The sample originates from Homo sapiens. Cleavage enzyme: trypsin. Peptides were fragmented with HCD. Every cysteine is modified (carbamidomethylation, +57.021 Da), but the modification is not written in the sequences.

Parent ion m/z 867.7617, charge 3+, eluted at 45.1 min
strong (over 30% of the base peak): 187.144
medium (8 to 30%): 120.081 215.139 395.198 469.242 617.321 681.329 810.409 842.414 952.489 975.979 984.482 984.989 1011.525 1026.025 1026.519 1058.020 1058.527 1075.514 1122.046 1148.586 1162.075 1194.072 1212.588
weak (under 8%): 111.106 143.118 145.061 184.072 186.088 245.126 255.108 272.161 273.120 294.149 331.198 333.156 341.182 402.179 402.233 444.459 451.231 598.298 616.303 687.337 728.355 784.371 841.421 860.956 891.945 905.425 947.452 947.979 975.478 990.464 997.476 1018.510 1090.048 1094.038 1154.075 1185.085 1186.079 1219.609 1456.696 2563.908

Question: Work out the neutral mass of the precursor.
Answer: Using (m/z − 1.00728) × 3, the mass is 2600.263 Da.

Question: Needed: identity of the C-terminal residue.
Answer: Lysine, K.

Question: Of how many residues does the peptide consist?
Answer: 26 residues in total.

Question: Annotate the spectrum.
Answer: y2 +M[+15.9949]K (294.15), y3 +T (395.20), y6 +SQA (681.33), y8 +SH (905.43), y9 +L (1018.51), y10 +G (1075.51), y11 +H (1212.59), y14++ +ATA (728.36), y16++ +VE (842.41), y17++ +V (891.95), y19++ +GQ (984.48), y20++ +F (1058.02), y22++ +GA (1122.05), y24++ +GS (1194.07), b2 +TL (215.14), b3 +G (272.16), y3-CH4SO (331.20), y4-CH4SO (402.23), y8-CH4SO (841.42), y10-CH4SO (1011.53), y11-CH4SO (1148.59), y15-NH3++ (784.37), y16-CH4SO++ (810.41), y18-NH3++ (947.45), y19-CH4SO++ (952.49), y19-H2O++ (975.48), y19-NH3++ (975.98), y20-CH4SO++ (1026.03), y22-CH4SO++ (1090.05), y24-CH4SO++ (1162.08), y24-H2O++ (1185.09), b4-H2O (341.18), b6-H2O (469.24), b7-H2O (616.30), a2 (187.14), int GS (145.06), int GQ (186.09), int GSGA (273.12), int FGQ (333.16), immonium F (120.08), y19++ isotope (984.99), y20-CH4SO++ isotope (1026.52), y20++ isotope (1058.53)

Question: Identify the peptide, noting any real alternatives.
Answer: TLGSGAFGQVVEATAHGLSHSQATM[+15.9949]K (prob. 99%)